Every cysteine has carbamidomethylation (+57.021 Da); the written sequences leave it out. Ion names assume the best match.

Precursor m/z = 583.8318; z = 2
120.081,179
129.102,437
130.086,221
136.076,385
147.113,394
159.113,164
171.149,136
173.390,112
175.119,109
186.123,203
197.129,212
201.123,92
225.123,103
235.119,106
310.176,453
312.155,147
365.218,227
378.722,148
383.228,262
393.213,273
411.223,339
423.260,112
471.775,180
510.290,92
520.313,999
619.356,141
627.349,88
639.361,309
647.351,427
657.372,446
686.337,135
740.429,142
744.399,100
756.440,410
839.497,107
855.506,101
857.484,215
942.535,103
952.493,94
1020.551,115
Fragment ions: 129.102 [y1-H2O] | 130.086 [y1-NH3] | 136.076 [imm. Y] | 147.113 [y1] | 197.129 [a2] | 201.123 [int(LS)] | 225.123 [b2] | 235.119 [int(HP)] | 310.176 [y2] | 312.155 [b3] | 378.722 [y6++] | 383.228 [a4] | 393.213 [b4-H2O] | 411.223 [b4] | 423.260 [y3] | 471.775 [y8++] | 510.290 [b5] | 520.313 [y4] | 619.356 [a6] | 647.351 [b6] | 657.372 [y5] | 744.399 [b7] | 756.440 [y6] | 855.506 [y7] | 857.484 [b8] | 942.535 [y8] | 1020.551 [b9]
Candidate: (pyro)-QLSVVHPIYK
Conf.: 0.99
Close rivals: nothing close
PTMs: cyclisation to pyroglutamate on the N-terminus
Elemental formula: C56H87N13O14
Calculated monoisotopic mass: 1165.6495 Da
Error: -0.4 ppm
Explained intensity: 78%
Residues whose order the peaks leave open: Q1-L2

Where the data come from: The enzyme used for digestion was trypsin. Fragmentation: HCD; instrument: Orbitrap Fusion.